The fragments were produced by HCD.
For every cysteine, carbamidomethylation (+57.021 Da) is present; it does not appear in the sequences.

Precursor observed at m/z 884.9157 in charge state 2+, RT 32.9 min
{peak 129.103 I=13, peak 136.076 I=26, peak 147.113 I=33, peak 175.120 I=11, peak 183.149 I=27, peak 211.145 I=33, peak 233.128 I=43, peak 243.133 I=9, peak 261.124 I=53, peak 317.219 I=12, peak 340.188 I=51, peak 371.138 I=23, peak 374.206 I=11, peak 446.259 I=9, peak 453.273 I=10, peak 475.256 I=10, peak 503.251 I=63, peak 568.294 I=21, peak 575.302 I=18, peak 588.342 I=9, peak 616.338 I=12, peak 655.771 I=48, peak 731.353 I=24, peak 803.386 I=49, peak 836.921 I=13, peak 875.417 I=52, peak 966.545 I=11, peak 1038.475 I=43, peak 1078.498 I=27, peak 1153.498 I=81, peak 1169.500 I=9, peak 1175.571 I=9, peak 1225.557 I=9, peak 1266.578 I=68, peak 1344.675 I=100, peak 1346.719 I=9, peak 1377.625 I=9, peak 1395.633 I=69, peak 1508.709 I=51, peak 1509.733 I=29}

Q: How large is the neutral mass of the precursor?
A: Computed: 1767.817 Da. Method: (m/z − 1.00728) × 2.

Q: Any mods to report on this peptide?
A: No.

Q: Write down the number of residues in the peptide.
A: 15 amino acid residues.

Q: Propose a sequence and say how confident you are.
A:
1. YPLEIDYGQDEEAVK - very high

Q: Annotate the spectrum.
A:
1153.498: y10
1395.633: y12
1266.578: y11
503.251: b4
261.124: b2
875.417: y8
340.188: int(PLE)
1508.709: y13
803.386: y14++
1038.475: y9
233.128: a2
211.145: int(PL)
147.113: y1
183.149: int(PL-CO)
136.076: imm. Y
731.353: b6
568.294: int(PLEID)
575.302: y5
129.103: y1-H2O
317.219: y3
616.338: b5
374.206: b3
453.273: int(PLEI)
475.256: a4
446.259: y4
243.133: int(LE)
588.342: a5
1377.625: y12-H2O

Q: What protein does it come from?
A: Poly [ADP-ribose] polymerase 1 (PARP1, P09874), residues 639 to 653.

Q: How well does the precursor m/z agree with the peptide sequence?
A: The theoretical value, m/z 884.9174, yields a relative error of -2.0 ppm.

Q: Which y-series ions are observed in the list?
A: y1, y3, y4, y5, y8, y9, y10, y11, y12, y13 and y14.